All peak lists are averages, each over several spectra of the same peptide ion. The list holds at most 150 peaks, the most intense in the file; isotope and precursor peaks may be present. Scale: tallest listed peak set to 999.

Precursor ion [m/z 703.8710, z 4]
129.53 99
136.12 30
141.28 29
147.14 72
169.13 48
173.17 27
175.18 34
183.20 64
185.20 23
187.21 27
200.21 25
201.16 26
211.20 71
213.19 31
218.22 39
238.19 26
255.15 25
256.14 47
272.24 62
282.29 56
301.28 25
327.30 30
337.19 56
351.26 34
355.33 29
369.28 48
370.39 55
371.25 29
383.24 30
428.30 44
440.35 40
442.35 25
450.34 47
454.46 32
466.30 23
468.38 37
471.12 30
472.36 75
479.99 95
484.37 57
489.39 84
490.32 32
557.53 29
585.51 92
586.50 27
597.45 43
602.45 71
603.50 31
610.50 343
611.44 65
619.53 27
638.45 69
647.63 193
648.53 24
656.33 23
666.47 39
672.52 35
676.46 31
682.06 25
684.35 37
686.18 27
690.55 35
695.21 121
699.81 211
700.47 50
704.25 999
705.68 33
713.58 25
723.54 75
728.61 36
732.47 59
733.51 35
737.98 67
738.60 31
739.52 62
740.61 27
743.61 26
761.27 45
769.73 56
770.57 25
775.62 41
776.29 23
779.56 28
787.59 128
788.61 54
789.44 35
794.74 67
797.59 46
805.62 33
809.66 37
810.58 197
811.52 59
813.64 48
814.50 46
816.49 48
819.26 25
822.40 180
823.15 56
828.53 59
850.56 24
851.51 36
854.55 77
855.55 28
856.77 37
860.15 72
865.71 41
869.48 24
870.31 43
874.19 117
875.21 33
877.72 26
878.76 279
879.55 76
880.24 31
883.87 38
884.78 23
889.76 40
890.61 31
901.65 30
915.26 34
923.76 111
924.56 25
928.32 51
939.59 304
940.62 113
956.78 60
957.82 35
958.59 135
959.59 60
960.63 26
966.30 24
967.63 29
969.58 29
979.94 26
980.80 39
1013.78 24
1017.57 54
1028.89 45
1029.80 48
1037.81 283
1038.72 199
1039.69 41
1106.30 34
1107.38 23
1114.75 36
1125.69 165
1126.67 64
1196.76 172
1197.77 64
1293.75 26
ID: RTLTISDNGVGMTRDEVIDHLGTIAK, probability 0.99
Mods: none
Intensity explained: 25%
Bonds covered: 15 of 25
Order not fixed by the main ion series: R1-T4, I5-S6, G11-D15, G22-I24
Peaks accounted for: y1 = 147.14, y2-H2O = 200.21, y2-NH3 = 201.16, y2 = 218.22, b4 = 472.36, b9²⁺ = 479.99, y5 = 489.39, y5 isotope = 490.32, y6 = 602.45, y6 isotope = 603.50, b6 = 672.52, precursor-H2O⁴⁺ = 699.81, y7 = 739.52, y7 isotope = 740.61, b7 = 787.59, b7 isotope = 788.61, b15²⁺ = 809.66, y8 = 854.55, y8 isotope = 855.55, y16-H2O²⁺ = 869.48, b16²⁺ = 874.19, y16²⁺ = 878.76, b8 = 901.65, b17²⁺ = 923.76, y17²⁺ = 928.32, y18²⁺ = 956.78, b9 = 958.59, b9 isotope = 959.59, y9 = 967.63, y19²⁺ = 1013.78, b19²⁺ = 1037.81, y12-NH3 = 1293.75

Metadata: The sample was prepared from Zea mays. MS2 fragmentation method: HCD. Fragment tolerance: 0.5 m/z.